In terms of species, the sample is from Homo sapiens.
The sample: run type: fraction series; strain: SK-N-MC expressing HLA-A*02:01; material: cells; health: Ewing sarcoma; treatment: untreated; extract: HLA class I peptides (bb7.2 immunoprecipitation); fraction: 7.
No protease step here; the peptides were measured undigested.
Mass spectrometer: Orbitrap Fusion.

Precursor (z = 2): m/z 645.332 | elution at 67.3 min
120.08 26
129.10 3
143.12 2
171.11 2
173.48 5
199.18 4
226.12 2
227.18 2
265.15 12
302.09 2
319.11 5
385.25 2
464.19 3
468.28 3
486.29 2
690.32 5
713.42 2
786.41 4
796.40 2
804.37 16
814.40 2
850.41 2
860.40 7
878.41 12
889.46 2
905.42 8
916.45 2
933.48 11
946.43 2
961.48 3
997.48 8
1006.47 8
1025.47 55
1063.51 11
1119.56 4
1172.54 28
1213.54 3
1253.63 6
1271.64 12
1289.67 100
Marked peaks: 804.37 -> y6; 905.42 -> y7 +T; 1006.47 -> y8 +T; 1119.56 -> y9 +L; 171.11 -> b2 +GL; 385.25 -> b4 +LT; 486.29 -> b5 +T; 468.28 -> b5-H2O; 143.12 -> a2
Top hit: GLLTTPQLHYM(+15.99) [0.85]
Calculated mass: 1288.6486 Da
Share of listed intensity explained: 12%
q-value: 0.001
Protein match: Phosphoacetylglucosamine mutase (PGM3, O95394)
Protein's organism: Homo sapiens
Measured neutral mass: 1288.649 Da
Another precursor seems to contribute: RIM(+15.99)SGESTFFV (2+, m/z 645.32): 265.15 -> y2; 690.32 -> b6; 878.41 -> b8; 1025.47 -> b9; 1172.54 -> b10